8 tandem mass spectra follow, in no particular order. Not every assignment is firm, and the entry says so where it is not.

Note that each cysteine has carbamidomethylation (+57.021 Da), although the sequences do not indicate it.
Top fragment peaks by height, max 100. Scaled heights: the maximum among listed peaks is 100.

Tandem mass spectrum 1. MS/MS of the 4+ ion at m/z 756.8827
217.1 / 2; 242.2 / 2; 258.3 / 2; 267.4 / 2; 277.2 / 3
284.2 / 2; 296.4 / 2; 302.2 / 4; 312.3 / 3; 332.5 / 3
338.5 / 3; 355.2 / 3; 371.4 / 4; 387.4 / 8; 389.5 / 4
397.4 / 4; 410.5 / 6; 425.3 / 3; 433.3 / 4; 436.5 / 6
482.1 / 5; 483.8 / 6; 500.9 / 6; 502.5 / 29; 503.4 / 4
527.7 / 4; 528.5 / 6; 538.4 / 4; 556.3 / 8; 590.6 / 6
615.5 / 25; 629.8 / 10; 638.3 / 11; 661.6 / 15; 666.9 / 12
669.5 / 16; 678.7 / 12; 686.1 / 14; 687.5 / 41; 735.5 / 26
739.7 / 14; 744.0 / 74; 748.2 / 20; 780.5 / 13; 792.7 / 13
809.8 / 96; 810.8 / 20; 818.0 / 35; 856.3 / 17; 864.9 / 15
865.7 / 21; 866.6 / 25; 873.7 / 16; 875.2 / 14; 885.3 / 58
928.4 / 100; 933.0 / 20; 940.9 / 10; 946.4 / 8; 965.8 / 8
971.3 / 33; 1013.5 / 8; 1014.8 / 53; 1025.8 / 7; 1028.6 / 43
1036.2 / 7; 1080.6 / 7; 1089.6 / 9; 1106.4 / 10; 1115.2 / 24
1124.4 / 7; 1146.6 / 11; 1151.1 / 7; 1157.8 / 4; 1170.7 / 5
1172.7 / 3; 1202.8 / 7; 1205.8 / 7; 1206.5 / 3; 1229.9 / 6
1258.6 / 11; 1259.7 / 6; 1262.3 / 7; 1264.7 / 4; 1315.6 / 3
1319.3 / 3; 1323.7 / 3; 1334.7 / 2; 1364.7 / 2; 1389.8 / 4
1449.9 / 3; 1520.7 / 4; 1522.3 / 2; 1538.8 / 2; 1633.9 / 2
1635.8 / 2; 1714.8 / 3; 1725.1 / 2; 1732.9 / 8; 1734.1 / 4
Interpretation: ELESDLKEGCDMMIVKPALSYLDIVR
Est. probability: 0.99
PTMs: only the fixed ones | Chemical formula: C131H218N32O43S3 | Precursor neutral mass: 3023.502 Da
Annotated peaks:
y3	387.4
y4	502.5
y5	615.5
y7	865.7
y10	1146.6
y11++	638.3
y13++	744.0
y14++	809.8
y15++	875.2
y16++	933.0
y20+++	780.5
y22+++	856.3
y23+++	885.3
y24+++	928.4
b6	687.5
b13	1538.8
b19++	1080.6
b20++	1124.4
b21++	1205.8
b22++	1262.3
b5-H2O	556.3
b6-H2O	669.5
b11-H2O	1258.6
b12-H2O	1389.8
b13-H2O	1520.7
b15-H2O	1732.9
b20-H2O++	1115.2
y4 isotope	503.4
b15-H2O isotope	1734.1

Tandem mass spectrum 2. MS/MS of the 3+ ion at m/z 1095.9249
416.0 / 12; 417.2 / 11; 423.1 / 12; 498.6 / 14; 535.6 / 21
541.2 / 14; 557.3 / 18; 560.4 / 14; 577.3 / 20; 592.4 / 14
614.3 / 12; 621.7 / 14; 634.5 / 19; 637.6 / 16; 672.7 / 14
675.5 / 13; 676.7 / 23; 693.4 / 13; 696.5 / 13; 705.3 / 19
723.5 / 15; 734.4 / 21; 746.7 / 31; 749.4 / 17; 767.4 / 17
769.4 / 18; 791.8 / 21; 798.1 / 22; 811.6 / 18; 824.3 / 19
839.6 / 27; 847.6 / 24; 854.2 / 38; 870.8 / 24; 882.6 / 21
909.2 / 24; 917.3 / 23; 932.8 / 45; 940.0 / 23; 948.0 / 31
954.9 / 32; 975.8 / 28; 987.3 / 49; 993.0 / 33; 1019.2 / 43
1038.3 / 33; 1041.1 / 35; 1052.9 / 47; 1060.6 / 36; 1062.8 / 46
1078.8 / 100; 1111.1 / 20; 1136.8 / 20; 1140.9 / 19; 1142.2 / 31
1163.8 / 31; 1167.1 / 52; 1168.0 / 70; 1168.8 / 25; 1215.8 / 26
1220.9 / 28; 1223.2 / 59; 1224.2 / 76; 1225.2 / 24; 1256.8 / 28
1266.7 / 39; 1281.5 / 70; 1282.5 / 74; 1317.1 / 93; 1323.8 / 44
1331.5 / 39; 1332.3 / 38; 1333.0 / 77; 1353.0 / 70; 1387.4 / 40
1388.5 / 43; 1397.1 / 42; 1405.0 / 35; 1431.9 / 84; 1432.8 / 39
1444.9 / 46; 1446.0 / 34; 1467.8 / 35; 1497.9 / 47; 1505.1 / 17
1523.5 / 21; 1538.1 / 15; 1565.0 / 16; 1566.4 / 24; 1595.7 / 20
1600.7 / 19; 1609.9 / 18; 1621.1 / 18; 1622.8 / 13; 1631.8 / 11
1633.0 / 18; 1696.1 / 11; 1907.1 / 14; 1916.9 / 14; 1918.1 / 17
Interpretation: unidentified
Precursor neutral mass: 3284.753 Da

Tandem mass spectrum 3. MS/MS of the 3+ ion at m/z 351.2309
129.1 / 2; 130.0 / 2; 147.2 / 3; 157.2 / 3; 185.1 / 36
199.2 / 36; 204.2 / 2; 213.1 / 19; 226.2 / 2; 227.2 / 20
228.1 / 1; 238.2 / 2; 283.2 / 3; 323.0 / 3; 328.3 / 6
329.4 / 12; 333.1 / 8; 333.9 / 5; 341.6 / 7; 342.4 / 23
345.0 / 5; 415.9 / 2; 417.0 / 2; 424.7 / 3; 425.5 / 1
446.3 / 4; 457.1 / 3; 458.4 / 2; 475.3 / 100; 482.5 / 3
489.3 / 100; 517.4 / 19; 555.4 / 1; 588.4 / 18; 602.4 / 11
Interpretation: no confident match
Precursor neutral mass: 1050.671 Da

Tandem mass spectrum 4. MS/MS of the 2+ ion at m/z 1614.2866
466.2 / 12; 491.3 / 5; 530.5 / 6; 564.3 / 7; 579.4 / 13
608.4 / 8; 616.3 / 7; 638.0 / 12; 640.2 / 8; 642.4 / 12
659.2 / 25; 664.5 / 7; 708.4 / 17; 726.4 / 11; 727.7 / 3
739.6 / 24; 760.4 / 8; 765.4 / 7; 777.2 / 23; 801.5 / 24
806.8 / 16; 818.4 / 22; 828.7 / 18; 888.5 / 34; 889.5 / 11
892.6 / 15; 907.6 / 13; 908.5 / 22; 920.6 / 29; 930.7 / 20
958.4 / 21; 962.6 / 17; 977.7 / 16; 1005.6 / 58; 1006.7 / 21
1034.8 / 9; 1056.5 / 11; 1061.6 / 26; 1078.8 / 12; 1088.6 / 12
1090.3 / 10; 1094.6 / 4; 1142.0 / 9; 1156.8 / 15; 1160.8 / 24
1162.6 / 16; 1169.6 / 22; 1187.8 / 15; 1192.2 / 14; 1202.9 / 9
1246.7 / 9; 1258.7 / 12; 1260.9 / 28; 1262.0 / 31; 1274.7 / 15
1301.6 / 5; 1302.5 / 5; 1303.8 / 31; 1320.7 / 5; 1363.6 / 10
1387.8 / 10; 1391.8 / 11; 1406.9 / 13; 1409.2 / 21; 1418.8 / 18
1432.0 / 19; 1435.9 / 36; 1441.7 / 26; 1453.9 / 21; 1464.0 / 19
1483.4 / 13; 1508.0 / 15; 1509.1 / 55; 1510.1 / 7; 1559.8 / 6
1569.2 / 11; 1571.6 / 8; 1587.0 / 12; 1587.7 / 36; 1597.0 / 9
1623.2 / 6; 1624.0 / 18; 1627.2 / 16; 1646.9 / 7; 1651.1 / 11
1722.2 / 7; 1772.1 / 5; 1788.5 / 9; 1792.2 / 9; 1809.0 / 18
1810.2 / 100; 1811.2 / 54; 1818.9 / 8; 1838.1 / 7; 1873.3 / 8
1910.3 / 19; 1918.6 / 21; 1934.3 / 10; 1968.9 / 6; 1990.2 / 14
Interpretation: none found
Precursor neutral mass: 3226.559 Da

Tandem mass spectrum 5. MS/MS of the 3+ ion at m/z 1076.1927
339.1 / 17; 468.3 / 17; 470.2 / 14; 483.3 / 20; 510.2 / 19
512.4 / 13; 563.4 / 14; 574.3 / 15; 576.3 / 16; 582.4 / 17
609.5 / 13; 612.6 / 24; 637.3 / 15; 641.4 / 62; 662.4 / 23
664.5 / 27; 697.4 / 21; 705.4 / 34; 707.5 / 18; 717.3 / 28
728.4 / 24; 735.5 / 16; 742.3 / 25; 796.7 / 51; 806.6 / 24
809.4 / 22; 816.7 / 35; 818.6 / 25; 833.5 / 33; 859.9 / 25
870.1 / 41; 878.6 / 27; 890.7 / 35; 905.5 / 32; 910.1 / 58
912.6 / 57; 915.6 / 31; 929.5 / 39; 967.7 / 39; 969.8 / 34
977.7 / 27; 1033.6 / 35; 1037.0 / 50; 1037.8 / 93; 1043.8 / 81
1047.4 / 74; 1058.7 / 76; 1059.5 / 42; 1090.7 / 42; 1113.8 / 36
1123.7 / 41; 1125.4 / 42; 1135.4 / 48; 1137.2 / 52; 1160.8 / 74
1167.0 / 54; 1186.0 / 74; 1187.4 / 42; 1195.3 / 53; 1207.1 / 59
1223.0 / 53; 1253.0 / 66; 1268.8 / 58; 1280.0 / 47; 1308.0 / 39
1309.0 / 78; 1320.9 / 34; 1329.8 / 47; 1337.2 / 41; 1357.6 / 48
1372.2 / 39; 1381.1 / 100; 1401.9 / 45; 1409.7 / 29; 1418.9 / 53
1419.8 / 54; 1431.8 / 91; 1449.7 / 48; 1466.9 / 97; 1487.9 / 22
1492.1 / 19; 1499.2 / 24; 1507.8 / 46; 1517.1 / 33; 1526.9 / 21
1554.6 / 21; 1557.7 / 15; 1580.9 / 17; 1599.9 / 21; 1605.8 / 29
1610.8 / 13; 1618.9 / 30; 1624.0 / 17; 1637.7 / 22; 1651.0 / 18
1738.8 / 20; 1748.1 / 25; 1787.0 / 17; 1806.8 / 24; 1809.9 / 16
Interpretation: unassigned
Precursor neutral mass: 3225.556 Da

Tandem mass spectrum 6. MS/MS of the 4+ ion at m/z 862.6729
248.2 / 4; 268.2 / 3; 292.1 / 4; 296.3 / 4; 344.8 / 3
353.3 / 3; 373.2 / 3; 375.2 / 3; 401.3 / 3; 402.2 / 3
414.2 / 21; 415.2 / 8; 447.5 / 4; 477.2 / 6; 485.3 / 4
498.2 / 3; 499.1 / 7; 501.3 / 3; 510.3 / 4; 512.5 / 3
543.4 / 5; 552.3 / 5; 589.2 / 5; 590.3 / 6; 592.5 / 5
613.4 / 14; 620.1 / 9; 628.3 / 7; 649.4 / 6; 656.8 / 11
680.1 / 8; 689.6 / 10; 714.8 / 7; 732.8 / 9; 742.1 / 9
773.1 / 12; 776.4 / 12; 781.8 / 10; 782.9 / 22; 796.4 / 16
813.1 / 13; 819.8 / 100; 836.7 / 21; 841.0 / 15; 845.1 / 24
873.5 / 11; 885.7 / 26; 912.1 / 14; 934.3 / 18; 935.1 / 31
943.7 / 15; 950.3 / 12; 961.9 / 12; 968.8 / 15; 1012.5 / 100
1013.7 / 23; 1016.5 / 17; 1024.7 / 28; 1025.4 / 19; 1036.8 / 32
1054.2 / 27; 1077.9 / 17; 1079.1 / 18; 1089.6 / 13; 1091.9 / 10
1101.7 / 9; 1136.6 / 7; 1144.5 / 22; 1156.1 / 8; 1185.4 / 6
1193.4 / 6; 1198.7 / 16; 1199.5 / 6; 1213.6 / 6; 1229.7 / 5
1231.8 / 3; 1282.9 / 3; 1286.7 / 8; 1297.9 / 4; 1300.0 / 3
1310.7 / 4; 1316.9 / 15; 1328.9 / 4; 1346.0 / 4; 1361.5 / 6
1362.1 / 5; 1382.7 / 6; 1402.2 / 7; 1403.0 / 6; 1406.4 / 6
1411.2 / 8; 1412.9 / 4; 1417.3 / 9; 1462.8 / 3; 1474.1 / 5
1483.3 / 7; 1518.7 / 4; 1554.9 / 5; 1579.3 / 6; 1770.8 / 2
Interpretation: M[+15.9949]MGYDTTPVERDEVTAATTAYGIMK[+42.0106]GVRAVR
Est. probability: 0.35
Runners-up: MMGYDTTPVERDEVTAATTAYGIM[+15.9949]K[+42.0106]GVRAVR (0.30); MM[+15.9949]GYDTTPVERDEVTAATTAYGIMK[+42.0106]GVRAVR (0.20)
Precursor neutral mass: 3446.662 Da
Annotated peaks (best match):
y4	501.3
y7++	414.2
y13++	732.8
y14++	782.9
y22+++	813.1
y24++	1316.9
y25+++	912.1
b4	499.1
b9	1012.5
b11++	649.4
b20++	1079.1
b26+++	950.3
b27++	1474.1
b30+++	1091.9
y16-H2O++	845.1
b9 isotope	1013.7

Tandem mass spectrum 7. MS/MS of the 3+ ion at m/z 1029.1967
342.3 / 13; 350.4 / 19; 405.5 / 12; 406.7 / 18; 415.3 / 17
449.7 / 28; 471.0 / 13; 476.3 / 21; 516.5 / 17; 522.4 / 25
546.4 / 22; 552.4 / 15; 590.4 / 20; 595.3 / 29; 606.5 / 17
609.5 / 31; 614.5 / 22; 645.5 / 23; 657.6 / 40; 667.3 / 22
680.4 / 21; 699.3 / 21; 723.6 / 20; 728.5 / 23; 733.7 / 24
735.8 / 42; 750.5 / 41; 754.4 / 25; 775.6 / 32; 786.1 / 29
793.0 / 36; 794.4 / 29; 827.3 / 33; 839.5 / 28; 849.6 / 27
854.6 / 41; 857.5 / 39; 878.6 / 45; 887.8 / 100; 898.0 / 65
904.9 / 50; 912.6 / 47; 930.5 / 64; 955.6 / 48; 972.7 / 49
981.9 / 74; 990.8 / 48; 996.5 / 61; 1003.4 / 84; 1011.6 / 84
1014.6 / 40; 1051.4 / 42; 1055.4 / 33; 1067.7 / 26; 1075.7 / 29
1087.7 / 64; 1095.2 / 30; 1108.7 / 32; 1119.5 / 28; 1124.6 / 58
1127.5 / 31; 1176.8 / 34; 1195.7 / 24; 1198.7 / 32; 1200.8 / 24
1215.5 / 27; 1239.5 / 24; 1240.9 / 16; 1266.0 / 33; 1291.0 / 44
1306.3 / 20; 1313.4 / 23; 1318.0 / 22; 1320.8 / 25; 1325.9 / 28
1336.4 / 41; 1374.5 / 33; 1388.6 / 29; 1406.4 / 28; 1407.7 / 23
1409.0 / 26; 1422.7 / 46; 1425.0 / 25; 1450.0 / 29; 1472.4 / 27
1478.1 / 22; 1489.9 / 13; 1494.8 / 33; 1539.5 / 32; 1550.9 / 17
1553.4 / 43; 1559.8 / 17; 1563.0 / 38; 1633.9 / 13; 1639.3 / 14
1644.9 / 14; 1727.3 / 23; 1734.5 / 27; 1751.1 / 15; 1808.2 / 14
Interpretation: no reliable match
Precursor neutral mass: 3084.568 Da

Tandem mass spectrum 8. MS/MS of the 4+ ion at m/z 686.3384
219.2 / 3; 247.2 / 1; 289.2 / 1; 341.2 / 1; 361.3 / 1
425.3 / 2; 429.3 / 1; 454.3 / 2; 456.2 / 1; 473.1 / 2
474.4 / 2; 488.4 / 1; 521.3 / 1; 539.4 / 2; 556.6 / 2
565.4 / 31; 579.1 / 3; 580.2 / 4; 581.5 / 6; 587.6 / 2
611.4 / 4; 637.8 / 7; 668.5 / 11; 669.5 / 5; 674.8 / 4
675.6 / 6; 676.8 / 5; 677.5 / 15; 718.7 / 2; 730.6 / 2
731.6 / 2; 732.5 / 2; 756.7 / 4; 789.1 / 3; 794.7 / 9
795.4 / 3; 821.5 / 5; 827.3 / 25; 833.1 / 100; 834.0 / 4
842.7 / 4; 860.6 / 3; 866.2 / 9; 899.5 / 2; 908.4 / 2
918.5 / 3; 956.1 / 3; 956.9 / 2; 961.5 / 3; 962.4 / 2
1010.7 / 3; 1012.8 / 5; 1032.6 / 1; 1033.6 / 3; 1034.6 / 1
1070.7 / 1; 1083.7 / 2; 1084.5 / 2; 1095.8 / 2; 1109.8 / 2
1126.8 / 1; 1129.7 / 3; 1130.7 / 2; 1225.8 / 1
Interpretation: unidentified
Precursor neutral mass: 2741.324 Da

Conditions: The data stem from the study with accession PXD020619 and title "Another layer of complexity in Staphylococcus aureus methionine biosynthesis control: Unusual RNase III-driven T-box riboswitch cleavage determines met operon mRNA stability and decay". The origin of the sample is Staphylococcus aureus subsp. aureus str. Newman. The study examines how a T-box riboswitch and RNase III/RNase J-mediated RNA decay control the methionine biosynthesis operon metICFE-mdh in Staphylococcus aureus. For proteomics, bacteria grown in chemically defined medium without methionine were given methionine and sampled over time, both for label-free protein quantification and for protein half-life determination by a SILAC-style heavy/light arginine and lysine medium switch. Enzyme: trypsin. MS2 resolution: low (0.5 m/z tolerance).